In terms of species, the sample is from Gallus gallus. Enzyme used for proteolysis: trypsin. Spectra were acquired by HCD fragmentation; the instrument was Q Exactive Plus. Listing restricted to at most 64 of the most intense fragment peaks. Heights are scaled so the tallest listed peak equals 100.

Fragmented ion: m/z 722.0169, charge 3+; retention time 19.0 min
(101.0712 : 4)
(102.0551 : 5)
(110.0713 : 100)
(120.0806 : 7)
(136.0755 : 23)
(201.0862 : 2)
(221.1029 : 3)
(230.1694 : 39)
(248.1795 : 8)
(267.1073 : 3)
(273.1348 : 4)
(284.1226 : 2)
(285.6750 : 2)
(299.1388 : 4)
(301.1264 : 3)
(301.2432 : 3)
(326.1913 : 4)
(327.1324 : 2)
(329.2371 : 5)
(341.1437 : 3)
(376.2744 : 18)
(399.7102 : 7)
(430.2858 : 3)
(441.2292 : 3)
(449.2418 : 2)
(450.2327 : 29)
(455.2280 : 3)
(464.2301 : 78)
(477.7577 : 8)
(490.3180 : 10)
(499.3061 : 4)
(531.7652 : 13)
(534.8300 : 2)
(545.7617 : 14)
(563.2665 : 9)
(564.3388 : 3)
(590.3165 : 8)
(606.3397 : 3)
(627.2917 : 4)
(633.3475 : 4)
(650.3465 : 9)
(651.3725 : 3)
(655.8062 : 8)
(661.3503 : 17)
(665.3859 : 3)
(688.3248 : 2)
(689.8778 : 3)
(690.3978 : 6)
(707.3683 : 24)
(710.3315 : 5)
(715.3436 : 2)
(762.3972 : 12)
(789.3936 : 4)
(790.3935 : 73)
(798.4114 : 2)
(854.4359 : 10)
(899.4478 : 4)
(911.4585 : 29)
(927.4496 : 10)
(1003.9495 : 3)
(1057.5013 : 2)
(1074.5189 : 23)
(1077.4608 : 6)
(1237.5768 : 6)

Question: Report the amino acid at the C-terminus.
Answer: Lysine [K].

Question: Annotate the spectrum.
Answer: 376.2744 -> y1, 490.3180 -> y2, 650.3465 -> y3, 707.3683 -> y4, 854.4359 -> y5, 911.4585 -> y6, 1074.5189 -> y7, 1237.5768 -> y8, 329.2371 -> b1, 430.2858 -> b2, 590.3165 -> b3, 661.3503 -> b4, 790.3935 -> b5, 927.4496 -> b6, 464.2301 -> b6 2+, 545.7617 -> b7 2+, 627.2917 -> b8 2+, 655.8062 -> b9 2+, 1057.5013 -> y7-NH3, 455.2280 -> b6-H2O 2+, 301.2432 -> a1, 762.3972 -> a5, 201.0862 -> int. AE, 267.1073 -> int. EH, 273.1348 -> int. HY-CO, 299.1388 -> int. YY-CO, 301.1264 -> int. HY, 327.1324 -> int. YY, 102.0551 -> E immonium, 110.0713 -> H immonium, 120.0806 -> F immonium, 136.0755 -> Y immonium, 230.1694 -> intact tag

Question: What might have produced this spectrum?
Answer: [TMT6plex]-VTC[Carbamidomethyl]AEHYYGFGC[Carbamidomethyl]NK[TMT6plex] 99%

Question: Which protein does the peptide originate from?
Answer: Delta-like protein (JAG1, E1BTW5), residues 182 to 195 (other genes whose proteins hold it: 1).